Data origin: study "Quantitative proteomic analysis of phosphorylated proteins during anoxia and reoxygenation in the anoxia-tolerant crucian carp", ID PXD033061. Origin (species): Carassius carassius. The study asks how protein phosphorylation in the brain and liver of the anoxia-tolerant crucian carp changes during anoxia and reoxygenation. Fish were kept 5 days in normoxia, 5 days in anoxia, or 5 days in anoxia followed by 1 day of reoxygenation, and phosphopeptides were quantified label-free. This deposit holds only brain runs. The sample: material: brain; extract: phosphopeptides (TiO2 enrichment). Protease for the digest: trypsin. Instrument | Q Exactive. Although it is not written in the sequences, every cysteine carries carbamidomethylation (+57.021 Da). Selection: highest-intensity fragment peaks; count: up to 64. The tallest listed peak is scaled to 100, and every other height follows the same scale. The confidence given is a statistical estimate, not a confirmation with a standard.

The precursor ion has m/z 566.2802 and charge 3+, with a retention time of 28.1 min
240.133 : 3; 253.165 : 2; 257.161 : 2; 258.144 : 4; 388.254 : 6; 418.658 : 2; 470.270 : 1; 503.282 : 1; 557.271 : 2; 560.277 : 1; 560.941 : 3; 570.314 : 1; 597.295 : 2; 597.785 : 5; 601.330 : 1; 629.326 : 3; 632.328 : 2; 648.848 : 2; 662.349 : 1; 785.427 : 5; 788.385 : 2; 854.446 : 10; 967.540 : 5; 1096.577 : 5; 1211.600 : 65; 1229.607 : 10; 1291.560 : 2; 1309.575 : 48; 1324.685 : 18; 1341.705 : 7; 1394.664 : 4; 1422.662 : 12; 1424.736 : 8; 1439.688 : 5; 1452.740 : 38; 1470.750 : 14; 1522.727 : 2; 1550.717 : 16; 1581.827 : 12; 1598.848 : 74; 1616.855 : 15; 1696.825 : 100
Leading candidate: LRETERS[Phospho]IEDLQK (prob. 0.99)
Intensity explained: 69%; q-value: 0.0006; Source protein: Palm2 and akap2 fusion isoform X1 (palm2akap2, A0A6P6KV13)
Labelled peaks:
240.133 : 3 <none>; 253.165 : 2 <b2-NH3>; 257.161 : 2 <y2-H2O>; 258.144 : 4 <y2-NH3>; 388.254 : 6 <y3>; 418.658 : 2 <none>; 470.270 : 1 <none>; 503.282 : 1 <y4>; 557.271 : 2 <none>; 560.277 : 1 <parent-H2O^3>; 560.941 : 3 <none>; 570.314 : 1 <none>; 597.295 : 2 <none>; 597.785 : 5 <b9^2>; 601.330 : 1 <a5>; 629.326 : 3 <b5>; 632.328 : 2 <y5>; 648.848 : 2 <none>; 662.349 : 1 <none>; 785.427 : 5 <b6>; 788.385 : 2 <none>; 854.446 : 10 <b7-H3PO4>; 967.540 : 5 <b8-H3PO4>; 1096.577 : 5 <b9-H3PO4>; 1211.600 : 65 <b10-H3PO4>; 1229.607 : 10 <none>; 1291.560 : 2 <b10-H2O>; 1309.575 : 48 <b10>; 1324.685 : 18 <b11-H3PO4>; 1341.705 : 7 <none>; 1394.664 : 4 <a11>; 1422.662 : 12 <b11>; 1424.736 : 8 <none>; 1439.688 : 5 <none>; 1452.740 : 38 <b12-H3PO4>; 1470.750 : 14 <none>; 1522.727 : 2 <a12>; 1550.717 : 16 <b12>; 1581.827 : 12 <none>; 1598.848 : 74 <none>; 1616.855 : 15 <none>; 1696.825 : 100 <parent>